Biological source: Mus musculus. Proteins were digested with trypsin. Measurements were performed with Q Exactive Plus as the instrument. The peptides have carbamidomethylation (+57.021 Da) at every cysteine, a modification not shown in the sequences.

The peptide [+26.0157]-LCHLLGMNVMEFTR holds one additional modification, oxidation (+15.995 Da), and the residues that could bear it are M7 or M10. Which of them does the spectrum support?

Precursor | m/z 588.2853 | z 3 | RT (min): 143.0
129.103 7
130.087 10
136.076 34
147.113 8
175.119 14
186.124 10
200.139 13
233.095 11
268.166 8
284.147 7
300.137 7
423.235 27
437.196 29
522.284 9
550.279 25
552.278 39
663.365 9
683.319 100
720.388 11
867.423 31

M7 is the site: [+26.0157]-LCHLLGM[+15.9949]NVMEFTR. Ion(s) y5 at 683.319 and b7 at 867.423: match for M7, no match for M10.

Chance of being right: 90%
Ion assignments: 175.12: y1, 423.24: y3, 552.28: y4, 683.32: y5, 300.14: b2, 437.20: b3, 550.28: b4, 663.37: b5, 720.39: b6, 867.42: b7, 522.28: a4